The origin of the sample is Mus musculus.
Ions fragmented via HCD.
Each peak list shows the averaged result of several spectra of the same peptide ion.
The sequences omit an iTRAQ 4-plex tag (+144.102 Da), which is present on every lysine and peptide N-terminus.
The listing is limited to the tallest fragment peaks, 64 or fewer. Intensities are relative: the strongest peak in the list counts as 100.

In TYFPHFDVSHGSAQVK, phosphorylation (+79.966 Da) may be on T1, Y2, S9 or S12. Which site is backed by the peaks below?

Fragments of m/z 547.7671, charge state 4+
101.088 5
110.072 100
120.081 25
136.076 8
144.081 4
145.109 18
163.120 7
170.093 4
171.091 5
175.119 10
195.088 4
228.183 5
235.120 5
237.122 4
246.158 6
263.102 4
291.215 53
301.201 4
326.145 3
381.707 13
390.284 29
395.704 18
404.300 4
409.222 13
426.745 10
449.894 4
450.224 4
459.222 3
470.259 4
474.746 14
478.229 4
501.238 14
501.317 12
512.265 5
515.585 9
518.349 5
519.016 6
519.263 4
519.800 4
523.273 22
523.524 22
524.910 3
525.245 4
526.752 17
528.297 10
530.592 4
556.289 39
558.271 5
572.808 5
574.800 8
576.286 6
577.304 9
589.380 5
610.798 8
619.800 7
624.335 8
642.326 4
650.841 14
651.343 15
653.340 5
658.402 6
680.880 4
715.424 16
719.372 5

On the basis of b10+++ at 459.222, b11+++ at 478.229 and b9++ at 619.800, the site that fits is S12, not S9. Agreement with b5++ at 395.704, b7++ at 526.752 and b3 at 556.289 is found for S12 but not for Y2. The fragment evidence, b5++ at 395.704, b7++ at 526.752 and b3 at 556.289, agrees with S12 but not with T1. Result: site S12, TYFPHFDVSHGS(ph)AQVK.

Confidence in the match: 0.98
Assignments:
110.07: imm(H)
120.08: imm(F)
136.08: imm(Y)
145.11: intact tag
195.09: internal HG
235.12: internal PH
246.16: b1
263.10: internal FD
291.22: y1
390.28: y2
395.70: b5++
409.22: b2
426.75: y7-H3PO4++
459.22: b10+++
470.26: y8-H3PO4++
478.23: b11+++
501.32: y3-NH3
519.80: y9-H3PO4++
523.27: precursor-H3PO4++++
523.52: precursor-H3PO4++++ isotope
526.75: b7++
528.30: a3
556.29: b3
576.29: b8++
577.30: y10-H3PO4++
589.38: y4
610.80: b9-H2O++
619.80: b9++
650.84: y11-H3PO4++
651.34: y11-H3PO4++ isotope
653.34: b4
658.40: y5-H3PO4
715.42: y6-H3PO4
719.37: y12-H3PO4++